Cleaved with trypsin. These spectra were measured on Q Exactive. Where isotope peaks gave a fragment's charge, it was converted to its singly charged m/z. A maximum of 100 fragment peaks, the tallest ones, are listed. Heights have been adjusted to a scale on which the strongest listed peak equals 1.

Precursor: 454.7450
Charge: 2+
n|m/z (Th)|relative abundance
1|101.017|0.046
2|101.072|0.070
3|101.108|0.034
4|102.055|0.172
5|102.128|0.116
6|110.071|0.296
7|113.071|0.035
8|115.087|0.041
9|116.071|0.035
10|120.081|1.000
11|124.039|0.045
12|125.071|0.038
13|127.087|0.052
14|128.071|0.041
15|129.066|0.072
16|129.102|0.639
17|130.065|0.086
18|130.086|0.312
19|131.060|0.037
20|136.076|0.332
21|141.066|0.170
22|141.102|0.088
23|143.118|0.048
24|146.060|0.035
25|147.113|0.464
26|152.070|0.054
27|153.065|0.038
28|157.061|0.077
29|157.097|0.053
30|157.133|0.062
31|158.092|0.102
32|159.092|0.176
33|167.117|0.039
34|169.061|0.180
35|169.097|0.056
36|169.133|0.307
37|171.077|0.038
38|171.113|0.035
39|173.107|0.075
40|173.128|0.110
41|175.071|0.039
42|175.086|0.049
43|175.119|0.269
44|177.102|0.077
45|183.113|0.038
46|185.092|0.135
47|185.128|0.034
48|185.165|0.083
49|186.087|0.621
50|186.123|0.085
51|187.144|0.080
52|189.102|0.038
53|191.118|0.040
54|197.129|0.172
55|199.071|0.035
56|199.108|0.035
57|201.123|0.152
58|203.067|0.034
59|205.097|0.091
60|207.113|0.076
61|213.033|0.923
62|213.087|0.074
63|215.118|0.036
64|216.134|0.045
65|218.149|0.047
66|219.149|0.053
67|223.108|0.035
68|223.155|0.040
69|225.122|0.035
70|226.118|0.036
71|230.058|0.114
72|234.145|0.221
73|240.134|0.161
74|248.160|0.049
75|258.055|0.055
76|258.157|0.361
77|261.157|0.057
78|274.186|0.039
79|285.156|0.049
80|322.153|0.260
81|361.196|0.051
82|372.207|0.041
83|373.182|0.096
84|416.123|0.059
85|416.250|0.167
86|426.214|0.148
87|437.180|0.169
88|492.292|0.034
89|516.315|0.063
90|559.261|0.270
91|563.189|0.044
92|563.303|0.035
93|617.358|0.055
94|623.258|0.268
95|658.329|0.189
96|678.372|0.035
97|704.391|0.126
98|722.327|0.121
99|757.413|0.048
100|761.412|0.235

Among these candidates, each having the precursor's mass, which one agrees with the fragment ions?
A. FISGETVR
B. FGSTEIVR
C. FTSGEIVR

(B)
b and y ions with a match: 4 for A, 7 for B and 4 for C.

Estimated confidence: very high, 98%
Explained peaks: y1 (175.119) | y2 (274.186) | y4 (516.315) | y5 (617.358) | y6 (704.391) | y7 (761.412) | b2 (205.097) | y1-NH3 (158.092) | y7-H2O(2+) (372.207) | a2 (177.102) | imm E (102.055) | imm F (120.081)